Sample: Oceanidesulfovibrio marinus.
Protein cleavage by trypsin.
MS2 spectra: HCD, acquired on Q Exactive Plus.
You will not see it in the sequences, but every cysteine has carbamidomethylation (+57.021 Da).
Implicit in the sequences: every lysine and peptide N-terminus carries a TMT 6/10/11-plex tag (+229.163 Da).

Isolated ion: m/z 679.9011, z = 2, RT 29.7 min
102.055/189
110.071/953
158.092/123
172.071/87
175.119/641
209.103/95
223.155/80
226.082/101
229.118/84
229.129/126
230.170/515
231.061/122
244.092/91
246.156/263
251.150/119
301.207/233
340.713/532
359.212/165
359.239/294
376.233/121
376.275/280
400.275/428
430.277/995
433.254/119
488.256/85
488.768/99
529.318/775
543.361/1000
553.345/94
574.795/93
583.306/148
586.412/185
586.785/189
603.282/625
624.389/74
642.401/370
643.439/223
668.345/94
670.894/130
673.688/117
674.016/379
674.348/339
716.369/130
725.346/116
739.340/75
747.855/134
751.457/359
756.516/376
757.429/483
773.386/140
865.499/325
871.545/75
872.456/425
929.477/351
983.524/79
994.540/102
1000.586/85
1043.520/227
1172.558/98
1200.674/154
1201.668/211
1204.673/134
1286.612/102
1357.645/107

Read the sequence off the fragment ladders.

The precursor ion at m/z 679.9011 carries charge 2+, so its neutral mass is 1357.788 Da.

Beginning at water plus a proton (19.018), read the y ions from the C-terminus:
y1 376.275: +357.257 = K(+229.16)
y3 586.412: +210.137 = a gap consistent with L/I + P
y4 643.439: +57.027 = G
y5 756.516: +113.077 = L/I
y6 871.545: +115.029 = D
y7 1000.586: +129.041 = E
The gap from the last y ion to the whole peptide (MH+) is 358.21, which corresponds to E with the terminal +229.16

The b-ion series, read from the N-terminus, with a start of 1.007 (one proton):
b1 359.212: +358.205 = E with the terminal +229.16
b2 488.256: +129.044 = E
b3 603.282: +115.026 = D
b4 716.369: +113.087 = L/I
b5 773.386: +57.017 = G
b7 983.524: +210.138 = a gap consistent with L/I + P
Last b -> MH+ - H2O (whole peptide): 357.26 = K(+229.16)

From these steps alone: EEDLG<gap 210.138>K. I and L are not distinguished.

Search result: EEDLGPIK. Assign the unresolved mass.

210.138 = PI (calculated 210.137)
Its calculated mass is 1357.786 Da, and the precursor gives 1357.788.

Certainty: 99%
Interpreted peaks: 376.28 -> y1 +K | 586.41 -> y3 +PI | 643.44 -> y4 +G | 756.52 -> y5 +L | 871.55 -> y6 +D | 1000.59 -> y7 +E | 359.21 -> b1 +E | 488.26 -> b2 +E | 603.28 -> b3 +D | 716.37 -> b4 +L | 773.39 -> b5 +G | 983.52 -> b7 +PI | 670.89 -> precursor-H2O²⁺ | 102.06 -> Imm-E | 230.17 -> whole tag
Probable second peptide in the scan: AVELDDGNENAHLALAR (3+), giving 175.12 -> y1 | 246.16 -> y2 | 359.24 -> y3 | 400.28 -> b2 | 430.28 -> y4 | 529.32 -> b3 | 543.36 -> y5 | 642.40 -> b4 | 751.46 -> y7 | 757.43 -> b5 | 865.50 -> y8 | 872.46 -> b6 | 929.48 -> b7 | 994.54 -> y9 | 1043.52 -> b8 | 1172.56 -> b9 | 1286.61 -> b10 | 1357.65 -> b11